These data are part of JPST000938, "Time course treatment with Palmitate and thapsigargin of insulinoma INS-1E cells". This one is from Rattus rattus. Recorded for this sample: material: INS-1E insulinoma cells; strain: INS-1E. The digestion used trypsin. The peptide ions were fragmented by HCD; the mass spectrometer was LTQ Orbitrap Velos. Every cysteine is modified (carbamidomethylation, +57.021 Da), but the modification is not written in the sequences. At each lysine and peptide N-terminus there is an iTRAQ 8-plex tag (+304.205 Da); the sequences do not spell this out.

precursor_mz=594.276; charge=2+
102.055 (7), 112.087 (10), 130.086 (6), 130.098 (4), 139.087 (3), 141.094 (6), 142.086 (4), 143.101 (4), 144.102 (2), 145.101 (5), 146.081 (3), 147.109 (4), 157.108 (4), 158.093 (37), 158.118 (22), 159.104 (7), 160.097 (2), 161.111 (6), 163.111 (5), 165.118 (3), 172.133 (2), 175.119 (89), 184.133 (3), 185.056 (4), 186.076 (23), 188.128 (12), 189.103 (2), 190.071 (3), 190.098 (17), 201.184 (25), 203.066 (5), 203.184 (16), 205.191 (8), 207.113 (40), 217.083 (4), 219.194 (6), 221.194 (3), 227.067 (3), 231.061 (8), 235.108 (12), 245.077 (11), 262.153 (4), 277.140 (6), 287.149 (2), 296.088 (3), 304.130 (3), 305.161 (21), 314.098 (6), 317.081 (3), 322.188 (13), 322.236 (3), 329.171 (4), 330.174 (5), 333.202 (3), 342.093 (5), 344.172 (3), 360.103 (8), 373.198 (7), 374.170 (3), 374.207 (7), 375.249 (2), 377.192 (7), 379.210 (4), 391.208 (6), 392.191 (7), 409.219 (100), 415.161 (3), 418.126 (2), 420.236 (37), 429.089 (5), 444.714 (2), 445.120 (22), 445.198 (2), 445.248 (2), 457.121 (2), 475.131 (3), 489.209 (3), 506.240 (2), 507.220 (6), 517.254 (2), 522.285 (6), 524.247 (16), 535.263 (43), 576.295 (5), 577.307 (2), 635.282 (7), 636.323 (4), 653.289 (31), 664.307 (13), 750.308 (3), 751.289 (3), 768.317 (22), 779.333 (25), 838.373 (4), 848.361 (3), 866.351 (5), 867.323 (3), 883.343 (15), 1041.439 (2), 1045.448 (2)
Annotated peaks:
- imm E, 102.055
- imm R-17, 112.087
- y(1)-18, 157.108
- y(1)-17, 158.093
- y(1), 175.119
- DS-18 internal, 185.056
- DS internal, 203.066
- SF-28 internal, 207.113
- DE-28 internal, 217.083
- DE-18 internal, 227.067
- SF internal, 235.108
- DE internal, 245.077
- y(2)-17, 305.161
- y(2), 322.188
- DED-18 internal, 342.093
- DED internal, 360.103
- y(3)-18, 391.208
- y(3)-17, 392.191
- y(3), 409.219
- b(1), 420.236
- y(4)-18, 506.240
- y(4)-17, 507.220
- b(2)-18, 517.254
- y(4), 524.247
- b(2), 535.263
- y(5)-18, 635.282
- y(5), 653.289
- b(3), 664.307
- y(6)-18, 750.308
- y(6)-17, 751.289
- y(6), 768.317
- b(4), 779.333
- b(5)-18, 848.361
Peptide: DDEDSFR (0.99)
Mods: only the fixed ones
Elemental formula: C42[13C]7H74N13[15N]O20
Calculated mass: 1186.5409 Da
Share of listed intensity explained: 61%
Cleavages seen: 6 of 6
Order not shown by the fragments: none